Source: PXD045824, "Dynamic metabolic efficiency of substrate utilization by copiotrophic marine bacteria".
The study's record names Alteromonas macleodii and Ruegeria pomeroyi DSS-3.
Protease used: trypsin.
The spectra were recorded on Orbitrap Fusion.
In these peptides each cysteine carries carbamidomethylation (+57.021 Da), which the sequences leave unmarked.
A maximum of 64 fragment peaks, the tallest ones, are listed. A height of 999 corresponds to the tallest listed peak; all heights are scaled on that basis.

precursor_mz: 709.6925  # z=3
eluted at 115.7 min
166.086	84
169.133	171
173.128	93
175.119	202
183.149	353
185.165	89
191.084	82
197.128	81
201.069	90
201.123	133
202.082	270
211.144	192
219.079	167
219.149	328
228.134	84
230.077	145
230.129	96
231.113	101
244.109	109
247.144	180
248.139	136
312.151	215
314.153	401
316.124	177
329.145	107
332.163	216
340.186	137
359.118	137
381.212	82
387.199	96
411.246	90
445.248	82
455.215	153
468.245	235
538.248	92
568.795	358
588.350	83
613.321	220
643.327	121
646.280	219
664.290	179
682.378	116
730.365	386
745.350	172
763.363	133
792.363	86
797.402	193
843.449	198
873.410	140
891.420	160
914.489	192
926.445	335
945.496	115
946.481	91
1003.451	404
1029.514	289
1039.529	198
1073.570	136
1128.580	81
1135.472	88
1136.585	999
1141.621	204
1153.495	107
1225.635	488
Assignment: MSILVNDEPVDALSTMVHR - high
Modified residues: none | Formula: C90H151N25O30S2 | Mass error: +2.7 ppm | Bonds covered: 12 of 18 | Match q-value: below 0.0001 | Source protein: Elongation factor 4 (lepA, Q5LUS0) | Residues: 486-504 | Organism: Ruegeria pomeroyi | Order taken from the database: M1-S2, V5-E8, T15-M16, V17-H18
Labelled peaks:
y11	1225.64
b3-H2O	314.15
y6	730.37
y9	1029.51
y11++	613.32
b3	332.16
y1	175.12
y7	843.45
y8	914.49
b2	219.08
internal NDE	359.12
y5	643.33
internal VND	329.15
y17-NH3++	946.48
b2-H2O	201.07
y3	411.25
b4	445.25
a2	191.08
y10	1128.58
Likely interfering peptide: VFTGSDGVQVPLEDTISSFK (3+), giving b2 247.14, y3 381.21, y4 468.25, b7 664.29, y6 682.38, b8 763.36, y7 797.40, b9 891.42, y8 926.45, y9 1039.53, y10 1136.59